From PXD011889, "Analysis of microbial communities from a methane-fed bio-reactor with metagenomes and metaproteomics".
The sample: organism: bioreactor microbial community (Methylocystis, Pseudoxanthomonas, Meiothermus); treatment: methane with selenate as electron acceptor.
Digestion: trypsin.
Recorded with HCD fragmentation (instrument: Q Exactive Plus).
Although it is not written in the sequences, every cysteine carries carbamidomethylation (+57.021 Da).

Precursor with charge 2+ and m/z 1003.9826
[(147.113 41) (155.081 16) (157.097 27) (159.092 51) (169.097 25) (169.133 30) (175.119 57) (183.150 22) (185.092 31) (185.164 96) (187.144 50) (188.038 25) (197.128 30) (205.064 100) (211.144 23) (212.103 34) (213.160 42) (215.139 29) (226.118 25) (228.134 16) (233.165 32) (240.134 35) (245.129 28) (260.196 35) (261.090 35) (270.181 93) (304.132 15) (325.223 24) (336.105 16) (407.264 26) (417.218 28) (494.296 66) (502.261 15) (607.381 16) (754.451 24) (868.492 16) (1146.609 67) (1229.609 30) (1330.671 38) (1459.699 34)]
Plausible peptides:
* LVGM(+15.99)METTEMNFLSFLK [likely, 75%]
* LVGMM(+15.99)ETTEMNFLSFLK [long shot, 20%]
The fragments leave the site open.
From protein: Outer membrane protein assembly factor BamA (bamA, A0ABX6EGE8)
Peak assignments for the leading candidate:
  147.113 y1
  260.196 y2
  407.264 y3
  494.296 y4
  607.381 y5
  754.451 y6
  868.492 y7
  1229.609 y10
  1330.671 y11
  1459.699 y12
  213.160 b2
  270.181 b3
  417.218 b4
  185.164 a2
  157.097 internal VG
  205.064 internal GM(+15.99)
  261.090 internal ME
  304.132 internal VGM(+15.99)
  336.105 internal GM(+15.99)M